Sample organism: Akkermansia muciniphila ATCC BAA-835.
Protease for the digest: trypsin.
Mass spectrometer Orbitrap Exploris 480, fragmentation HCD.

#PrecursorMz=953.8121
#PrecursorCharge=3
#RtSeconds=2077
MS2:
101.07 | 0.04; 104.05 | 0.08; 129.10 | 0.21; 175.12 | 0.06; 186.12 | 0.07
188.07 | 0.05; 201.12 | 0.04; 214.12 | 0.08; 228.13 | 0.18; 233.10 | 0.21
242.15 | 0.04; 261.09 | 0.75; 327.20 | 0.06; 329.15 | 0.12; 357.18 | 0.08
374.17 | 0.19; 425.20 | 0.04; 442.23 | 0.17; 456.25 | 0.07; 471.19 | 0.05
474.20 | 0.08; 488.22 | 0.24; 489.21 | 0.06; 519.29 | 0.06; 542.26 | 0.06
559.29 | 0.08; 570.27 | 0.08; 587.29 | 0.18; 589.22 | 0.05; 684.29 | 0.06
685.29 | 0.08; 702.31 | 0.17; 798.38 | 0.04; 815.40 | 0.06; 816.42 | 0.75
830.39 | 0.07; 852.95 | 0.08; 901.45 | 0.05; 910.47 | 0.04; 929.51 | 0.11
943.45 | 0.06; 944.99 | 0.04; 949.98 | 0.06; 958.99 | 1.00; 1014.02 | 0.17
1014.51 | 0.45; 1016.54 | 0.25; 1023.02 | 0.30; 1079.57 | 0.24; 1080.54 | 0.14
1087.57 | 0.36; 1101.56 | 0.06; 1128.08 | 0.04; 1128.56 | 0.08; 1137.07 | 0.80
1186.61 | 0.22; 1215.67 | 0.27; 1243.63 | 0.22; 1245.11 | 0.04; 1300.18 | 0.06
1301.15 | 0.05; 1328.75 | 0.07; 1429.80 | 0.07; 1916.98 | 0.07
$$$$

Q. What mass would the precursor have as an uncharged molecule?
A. With 1.00728 as the proton mass, (m/z − 1.00728) × 3 = 2858.414 Da.

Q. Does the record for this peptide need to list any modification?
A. No, none.

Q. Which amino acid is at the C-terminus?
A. Arginine, i.e. R.

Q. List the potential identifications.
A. MEINVDIQPDCTATLKASIPAETTAAR
Posterior probability: 99%

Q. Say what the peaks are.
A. imm Q (101.07), imm M (104.05), y1 (175.12), internal NV-CO (186.12), internal SI (201.12), internal NV (214.12), internal IN (228.13), a2 (233.10), internal IQ (242.15), b2 (261.09), internal INV (327.20), internal NVD (329.15), internal EIN (357.18), b3 (374.17), internal INVD (442.23), y9-H2O++ (456.25), b4-NH3 (471.19), b4 (488.22), y5 (519.29), a5 (559.29), b5 (587.29), b6-H2O (684.29), b6-NH3 (685.29), b6 (702.31), b7-NH3 (798.38), b7 (815.40), y8 (816.42), y17++ (852.95), y18++ (910.47), y9 (929.51), b8 (943.45), y19-H2O++ (949.98), y19++ (958.99), y20-H2O++ (1014.02), y20-NH3++ (1014.51), y10 (1016.54), y20++ (1023.02), y21++ (1079.57), y11 (1087.57), y22-NH3++ (1128.56), y22++ (1137.07), y23++ (1186.61), y12 (1215.67), y24++ (1243.63), y25++ (1300.18), y13 (1328.75), y14 (1429.80), y19 (1916.98)